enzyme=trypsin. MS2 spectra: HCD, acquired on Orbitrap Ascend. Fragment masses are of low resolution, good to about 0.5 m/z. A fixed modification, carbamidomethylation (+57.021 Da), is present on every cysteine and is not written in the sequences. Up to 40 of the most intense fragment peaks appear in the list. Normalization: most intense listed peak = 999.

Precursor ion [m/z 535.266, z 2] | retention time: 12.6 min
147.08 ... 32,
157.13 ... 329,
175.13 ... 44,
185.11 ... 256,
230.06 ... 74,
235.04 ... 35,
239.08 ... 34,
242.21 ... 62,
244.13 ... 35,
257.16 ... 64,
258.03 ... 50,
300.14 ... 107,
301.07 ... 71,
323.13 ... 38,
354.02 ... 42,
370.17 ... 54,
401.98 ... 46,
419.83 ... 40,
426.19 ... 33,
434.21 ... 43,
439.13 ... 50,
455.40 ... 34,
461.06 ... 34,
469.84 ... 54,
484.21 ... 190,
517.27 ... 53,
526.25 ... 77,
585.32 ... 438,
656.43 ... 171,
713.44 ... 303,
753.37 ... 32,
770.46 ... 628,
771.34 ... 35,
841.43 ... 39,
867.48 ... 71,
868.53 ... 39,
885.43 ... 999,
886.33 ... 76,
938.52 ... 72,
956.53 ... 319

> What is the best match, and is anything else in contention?
LADGGATNQGR[+10.0083]
ID confidence: 0.99

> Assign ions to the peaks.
[(242.21, "y2 +GR[+10.0083]"), (370.17, "y3 +Q"), (484.21, "y4 +N"), (585.32, "y5 +T"), (656.43, "y6 +A"), (713.44, "y7 +G"), (770.46, "y8 +G"), (885.43, "y9 +D"), (956.53, "y10 +A"), (300.14, "b3 +LAD"), (753.37, "y8-17"), (938.52, "y10-18"), (157.13, "a2"), (185.11, "y1 or b2"), (526.25, "p-18^2"), (771.34, "y8 M+1"), (886.33, "y9 M+1")]